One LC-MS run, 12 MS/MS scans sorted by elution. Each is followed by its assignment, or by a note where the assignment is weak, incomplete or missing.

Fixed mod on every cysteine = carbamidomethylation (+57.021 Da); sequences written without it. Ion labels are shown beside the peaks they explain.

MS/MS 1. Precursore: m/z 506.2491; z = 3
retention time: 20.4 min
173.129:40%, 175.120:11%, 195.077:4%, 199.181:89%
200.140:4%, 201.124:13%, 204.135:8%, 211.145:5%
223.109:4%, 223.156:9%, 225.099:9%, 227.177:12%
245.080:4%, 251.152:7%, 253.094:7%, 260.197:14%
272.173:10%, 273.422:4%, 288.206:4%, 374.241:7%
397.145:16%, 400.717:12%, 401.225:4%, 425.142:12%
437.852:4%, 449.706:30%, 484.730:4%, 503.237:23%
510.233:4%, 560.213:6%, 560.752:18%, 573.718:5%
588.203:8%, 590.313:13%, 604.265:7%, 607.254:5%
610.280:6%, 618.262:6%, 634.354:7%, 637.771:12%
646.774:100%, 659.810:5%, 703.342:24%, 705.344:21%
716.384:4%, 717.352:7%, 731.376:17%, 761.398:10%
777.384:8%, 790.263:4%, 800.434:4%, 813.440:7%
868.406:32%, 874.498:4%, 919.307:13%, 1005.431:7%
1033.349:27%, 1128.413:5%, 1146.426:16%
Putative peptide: not identified

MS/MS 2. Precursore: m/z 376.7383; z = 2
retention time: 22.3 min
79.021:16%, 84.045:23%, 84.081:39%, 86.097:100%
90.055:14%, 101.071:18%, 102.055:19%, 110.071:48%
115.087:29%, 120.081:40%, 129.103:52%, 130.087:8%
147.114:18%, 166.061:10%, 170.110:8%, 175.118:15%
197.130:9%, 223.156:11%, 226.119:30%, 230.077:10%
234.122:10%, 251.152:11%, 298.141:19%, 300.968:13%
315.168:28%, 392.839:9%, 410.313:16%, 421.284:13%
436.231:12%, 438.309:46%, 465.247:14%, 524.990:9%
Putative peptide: no confident match

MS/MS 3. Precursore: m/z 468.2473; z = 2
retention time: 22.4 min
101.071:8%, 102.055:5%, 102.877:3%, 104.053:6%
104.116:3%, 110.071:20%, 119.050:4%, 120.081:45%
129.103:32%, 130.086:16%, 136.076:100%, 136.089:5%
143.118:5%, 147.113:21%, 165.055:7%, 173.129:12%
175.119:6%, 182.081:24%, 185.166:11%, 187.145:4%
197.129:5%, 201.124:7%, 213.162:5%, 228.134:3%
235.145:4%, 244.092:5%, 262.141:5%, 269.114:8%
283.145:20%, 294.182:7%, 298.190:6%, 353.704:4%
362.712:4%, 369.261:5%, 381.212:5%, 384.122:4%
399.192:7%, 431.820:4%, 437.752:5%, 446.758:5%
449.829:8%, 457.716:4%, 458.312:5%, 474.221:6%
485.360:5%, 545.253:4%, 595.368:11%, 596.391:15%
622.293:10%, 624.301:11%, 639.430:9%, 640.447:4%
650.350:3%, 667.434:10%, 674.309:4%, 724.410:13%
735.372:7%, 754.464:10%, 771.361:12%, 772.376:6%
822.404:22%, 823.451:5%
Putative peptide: not identified

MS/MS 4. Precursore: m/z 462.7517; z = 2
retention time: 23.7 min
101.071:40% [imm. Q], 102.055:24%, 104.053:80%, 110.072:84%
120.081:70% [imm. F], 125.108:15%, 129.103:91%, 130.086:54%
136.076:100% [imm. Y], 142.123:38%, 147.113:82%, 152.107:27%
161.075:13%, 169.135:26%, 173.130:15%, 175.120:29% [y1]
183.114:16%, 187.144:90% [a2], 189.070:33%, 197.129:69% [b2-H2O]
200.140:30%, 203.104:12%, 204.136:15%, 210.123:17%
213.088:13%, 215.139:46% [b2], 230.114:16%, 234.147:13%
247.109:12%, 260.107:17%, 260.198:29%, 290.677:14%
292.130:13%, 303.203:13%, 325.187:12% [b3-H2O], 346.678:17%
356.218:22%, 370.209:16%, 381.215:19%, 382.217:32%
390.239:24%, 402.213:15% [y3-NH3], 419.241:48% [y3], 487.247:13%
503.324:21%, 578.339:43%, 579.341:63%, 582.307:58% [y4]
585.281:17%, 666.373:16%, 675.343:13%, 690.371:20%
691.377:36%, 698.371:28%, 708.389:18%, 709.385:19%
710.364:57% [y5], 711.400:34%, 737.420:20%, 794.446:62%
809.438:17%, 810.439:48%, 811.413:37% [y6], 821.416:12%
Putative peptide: LTQYPFR
Confidence: 90%

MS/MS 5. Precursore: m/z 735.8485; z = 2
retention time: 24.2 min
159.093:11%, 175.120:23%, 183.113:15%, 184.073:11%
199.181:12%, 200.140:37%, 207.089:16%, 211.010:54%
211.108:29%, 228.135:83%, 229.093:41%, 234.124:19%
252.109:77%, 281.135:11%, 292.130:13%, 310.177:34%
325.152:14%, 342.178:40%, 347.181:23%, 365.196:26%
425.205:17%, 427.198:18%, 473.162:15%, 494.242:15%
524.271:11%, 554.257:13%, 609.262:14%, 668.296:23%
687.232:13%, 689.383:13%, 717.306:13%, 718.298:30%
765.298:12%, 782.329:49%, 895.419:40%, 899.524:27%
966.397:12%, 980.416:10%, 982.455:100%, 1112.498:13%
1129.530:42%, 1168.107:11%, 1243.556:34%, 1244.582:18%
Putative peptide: not identified

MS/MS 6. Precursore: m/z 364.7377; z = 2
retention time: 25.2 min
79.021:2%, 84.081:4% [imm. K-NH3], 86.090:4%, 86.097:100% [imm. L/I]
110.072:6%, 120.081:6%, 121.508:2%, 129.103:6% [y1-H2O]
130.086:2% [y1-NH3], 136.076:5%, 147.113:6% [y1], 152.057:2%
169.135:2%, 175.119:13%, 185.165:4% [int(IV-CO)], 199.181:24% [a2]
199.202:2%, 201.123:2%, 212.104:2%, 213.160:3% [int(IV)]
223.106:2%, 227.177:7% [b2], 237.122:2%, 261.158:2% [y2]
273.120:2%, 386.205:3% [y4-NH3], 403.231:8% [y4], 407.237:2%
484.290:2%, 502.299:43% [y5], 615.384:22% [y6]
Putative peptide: LIVAANK
Confidence: 90%

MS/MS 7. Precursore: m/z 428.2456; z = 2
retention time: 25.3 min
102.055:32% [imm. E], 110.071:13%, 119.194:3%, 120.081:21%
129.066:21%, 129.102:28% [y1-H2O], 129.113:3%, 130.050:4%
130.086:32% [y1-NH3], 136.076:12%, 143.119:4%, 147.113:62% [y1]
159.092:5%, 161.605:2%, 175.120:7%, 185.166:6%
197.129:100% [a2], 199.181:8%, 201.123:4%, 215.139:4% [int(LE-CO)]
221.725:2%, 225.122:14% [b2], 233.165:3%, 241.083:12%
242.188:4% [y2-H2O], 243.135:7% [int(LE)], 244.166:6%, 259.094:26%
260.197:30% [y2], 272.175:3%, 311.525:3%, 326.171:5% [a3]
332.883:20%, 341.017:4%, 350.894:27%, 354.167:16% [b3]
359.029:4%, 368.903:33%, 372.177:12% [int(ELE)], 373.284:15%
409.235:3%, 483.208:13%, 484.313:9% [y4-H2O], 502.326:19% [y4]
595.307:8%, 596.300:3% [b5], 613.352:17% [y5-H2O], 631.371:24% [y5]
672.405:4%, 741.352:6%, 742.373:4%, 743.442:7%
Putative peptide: [Gln->pyro-Glu]-QLELEIK
Confidence: 15%
Not ruled out: [Gln->pyro-Glu]-QIEIELK [15%]; [Gln->pyro-Glu]-QLELELK [15%]; other [55%]

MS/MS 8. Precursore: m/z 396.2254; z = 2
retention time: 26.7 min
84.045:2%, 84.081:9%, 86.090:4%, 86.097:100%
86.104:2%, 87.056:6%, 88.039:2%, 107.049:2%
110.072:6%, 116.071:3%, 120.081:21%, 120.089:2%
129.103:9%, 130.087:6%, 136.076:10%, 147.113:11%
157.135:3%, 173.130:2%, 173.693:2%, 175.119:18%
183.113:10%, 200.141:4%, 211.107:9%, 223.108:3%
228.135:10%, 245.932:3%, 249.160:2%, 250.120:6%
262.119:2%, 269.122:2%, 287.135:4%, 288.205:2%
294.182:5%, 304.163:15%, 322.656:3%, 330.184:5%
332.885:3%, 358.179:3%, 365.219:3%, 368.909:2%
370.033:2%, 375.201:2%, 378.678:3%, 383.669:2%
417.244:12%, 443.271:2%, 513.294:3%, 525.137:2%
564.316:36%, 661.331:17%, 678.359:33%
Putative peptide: none found

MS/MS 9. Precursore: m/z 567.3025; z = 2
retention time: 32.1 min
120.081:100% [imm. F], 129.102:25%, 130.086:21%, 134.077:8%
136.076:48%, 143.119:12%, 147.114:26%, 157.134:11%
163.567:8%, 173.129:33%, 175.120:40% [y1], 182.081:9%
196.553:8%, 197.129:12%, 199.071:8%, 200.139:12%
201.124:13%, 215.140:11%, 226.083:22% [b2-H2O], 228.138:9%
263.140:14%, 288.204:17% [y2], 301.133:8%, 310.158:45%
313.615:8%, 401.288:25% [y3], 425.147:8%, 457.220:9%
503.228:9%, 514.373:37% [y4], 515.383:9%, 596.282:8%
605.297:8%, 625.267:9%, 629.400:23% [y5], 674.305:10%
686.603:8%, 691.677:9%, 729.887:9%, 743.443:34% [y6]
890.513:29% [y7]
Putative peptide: ENFNDLLIR
Confidence: 99%

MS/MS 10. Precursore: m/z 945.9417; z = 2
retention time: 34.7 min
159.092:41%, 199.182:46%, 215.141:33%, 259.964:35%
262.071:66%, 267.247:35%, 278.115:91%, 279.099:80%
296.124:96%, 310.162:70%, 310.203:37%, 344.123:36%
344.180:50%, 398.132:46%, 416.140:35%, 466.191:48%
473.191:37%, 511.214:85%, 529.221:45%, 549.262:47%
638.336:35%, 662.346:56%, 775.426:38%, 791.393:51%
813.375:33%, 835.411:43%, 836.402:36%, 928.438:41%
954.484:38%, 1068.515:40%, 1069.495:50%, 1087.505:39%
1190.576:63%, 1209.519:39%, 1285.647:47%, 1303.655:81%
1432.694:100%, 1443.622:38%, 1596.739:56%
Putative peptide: not identified

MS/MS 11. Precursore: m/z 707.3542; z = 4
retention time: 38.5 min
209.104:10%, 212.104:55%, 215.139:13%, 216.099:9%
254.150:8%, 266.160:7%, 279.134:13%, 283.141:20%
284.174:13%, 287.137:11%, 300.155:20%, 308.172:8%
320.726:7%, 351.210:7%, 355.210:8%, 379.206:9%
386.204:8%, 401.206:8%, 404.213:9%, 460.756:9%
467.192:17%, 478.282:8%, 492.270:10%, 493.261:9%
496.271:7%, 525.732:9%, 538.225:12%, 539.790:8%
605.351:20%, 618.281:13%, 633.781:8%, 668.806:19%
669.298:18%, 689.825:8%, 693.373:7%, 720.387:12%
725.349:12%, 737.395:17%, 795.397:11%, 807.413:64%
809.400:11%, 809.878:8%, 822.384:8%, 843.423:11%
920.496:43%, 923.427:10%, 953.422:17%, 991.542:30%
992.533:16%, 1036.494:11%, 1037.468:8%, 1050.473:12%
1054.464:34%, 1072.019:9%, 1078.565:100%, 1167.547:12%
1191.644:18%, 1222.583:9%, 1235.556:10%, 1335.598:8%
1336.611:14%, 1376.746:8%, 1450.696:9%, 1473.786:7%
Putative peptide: none found

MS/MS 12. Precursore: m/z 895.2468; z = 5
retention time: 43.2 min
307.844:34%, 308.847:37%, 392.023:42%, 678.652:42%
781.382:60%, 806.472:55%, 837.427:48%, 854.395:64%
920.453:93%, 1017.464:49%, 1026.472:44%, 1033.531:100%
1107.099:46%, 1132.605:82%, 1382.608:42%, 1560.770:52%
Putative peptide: unassigned

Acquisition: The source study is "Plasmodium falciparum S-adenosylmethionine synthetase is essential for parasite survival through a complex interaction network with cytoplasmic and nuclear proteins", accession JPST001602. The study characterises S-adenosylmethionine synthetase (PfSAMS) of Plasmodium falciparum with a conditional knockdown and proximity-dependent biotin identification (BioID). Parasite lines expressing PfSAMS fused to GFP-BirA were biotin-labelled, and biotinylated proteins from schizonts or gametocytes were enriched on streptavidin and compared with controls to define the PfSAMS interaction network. Digestion of the proteins employed trypsin. Fragmentation by HCD.